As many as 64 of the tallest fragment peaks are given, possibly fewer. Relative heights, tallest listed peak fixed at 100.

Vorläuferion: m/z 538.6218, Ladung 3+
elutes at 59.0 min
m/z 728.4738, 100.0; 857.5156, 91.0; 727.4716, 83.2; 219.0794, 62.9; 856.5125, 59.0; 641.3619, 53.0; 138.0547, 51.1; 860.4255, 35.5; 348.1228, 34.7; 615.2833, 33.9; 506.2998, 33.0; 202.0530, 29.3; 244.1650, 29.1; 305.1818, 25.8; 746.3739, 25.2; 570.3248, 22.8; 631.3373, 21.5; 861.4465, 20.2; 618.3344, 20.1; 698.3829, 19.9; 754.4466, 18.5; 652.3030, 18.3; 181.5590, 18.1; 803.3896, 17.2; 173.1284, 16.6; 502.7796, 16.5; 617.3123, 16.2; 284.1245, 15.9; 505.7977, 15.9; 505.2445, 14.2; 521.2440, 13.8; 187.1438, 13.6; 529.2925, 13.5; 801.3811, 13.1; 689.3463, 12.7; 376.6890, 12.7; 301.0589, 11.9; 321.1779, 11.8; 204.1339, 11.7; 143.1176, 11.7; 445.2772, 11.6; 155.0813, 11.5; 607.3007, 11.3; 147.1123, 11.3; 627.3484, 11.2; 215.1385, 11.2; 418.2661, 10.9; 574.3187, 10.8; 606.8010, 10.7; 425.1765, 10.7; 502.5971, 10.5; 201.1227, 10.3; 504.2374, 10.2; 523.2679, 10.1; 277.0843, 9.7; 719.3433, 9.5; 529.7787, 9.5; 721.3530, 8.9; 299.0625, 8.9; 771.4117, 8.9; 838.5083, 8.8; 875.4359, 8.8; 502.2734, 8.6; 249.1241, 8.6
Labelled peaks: y1 +K(+57.02) at 204.1339; y3 +LQ at 445.2772; y4 +E at 574.3187; y5 +G at 631.3373; y6 +D at 746.3739; b6 at 570.3248; b7 +A at 641.3619; b8 +L at 754.4466
Putative peptide: KGAAIEALNDGELQK(+57.02) (prob. 30%); or something else (prob. 70%)

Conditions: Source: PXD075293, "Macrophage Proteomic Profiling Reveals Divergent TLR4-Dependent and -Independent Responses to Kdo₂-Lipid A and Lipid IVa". The biological source of the sample is Mus musculus. Sample details: strain: immortalized bone-marrow-derived macrophages (iBMDM); material: cells; genotype: wild type; treatment: Pam3CSK4 priming then transfected Kdo2-lipid A (double stimulation); time: 6 h priming then 24 h transfection. Digest: trypsin. Run on LTQ Orbitrap Elite, fragmented with HCD.